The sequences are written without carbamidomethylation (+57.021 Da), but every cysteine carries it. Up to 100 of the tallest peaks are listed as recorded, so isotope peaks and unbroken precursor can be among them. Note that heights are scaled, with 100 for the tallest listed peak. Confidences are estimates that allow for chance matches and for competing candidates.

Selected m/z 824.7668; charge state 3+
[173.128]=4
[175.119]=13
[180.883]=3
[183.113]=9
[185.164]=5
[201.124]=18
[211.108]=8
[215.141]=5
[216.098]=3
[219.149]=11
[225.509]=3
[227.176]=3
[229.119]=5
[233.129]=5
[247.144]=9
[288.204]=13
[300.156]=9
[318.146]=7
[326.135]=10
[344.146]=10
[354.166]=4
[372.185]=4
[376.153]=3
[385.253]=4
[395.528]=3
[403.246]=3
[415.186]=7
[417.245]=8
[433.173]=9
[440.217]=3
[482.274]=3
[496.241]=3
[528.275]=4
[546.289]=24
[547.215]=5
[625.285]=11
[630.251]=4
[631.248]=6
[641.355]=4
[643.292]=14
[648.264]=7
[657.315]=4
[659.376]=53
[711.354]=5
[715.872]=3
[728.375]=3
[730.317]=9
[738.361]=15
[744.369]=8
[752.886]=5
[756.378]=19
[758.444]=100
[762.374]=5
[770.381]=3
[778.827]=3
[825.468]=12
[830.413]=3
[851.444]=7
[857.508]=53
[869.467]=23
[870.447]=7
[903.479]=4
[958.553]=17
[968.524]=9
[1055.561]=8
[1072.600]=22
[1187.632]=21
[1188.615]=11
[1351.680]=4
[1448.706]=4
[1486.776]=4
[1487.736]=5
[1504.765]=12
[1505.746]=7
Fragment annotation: y1 = 175.119, y2 = 288.204, y3 = 417.245, y4 = 546.289, y5 = 659.376, y6 = 758.444, y7 = 857.508, y8 = 958.553, y9 = 1072.600, y10 = 1187.632, y13 = 1504.765, y13^2 = 752.886, b2 = 229.119, b3 = 344.146, b6 = 643.292, b7 = 756.378, b8 = 869.467, b9 = 968.524, y4-H2O = 528.275, y5-H2O = 641.355, y9-NH3 = 1055.561, y12-NH3^2 = 715.872, y13-NH3 = 1487.736, y13-NH3^2 = 744.369, b2-H2O = 211.108, b3-H2O = 326.135, b5-H2O = 496.241, b6-H2O = 625.285, b7-H2O = 738.361, b8-H2O = 851.444, a2 = 201.124, int NT = 216.098, int LL = 227.176, int LGE = 300.156, int GPY = 318.146, int PYD = 376.153, int DLGE = 415.186, int GPYD = 433.173
Interpretation: EVDLGELLVGPYDNTVVLEELR 0.99
Precursor error: -0.4 ppm
Protein: Collagen alpha-1(XII) chain (col12a1a, A0AB32TBL0)
Location: 1122-1143
Organism: Danio rerio
Measured neutral mass: 2471.279 Da
Stretches of unproven order: E1-V2, L4-E6, G10-Y12

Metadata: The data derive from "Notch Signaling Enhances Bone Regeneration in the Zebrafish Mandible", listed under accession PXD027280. Source species: Danio rerio. Sample conditions: material: regenerating mandible tissue. Proteins were proteolysed with trypsin. Which instrument? Q Exactive HF. The peak lists were processed by MaxQuant, which moves fragments of known charge to their 1+ m/z.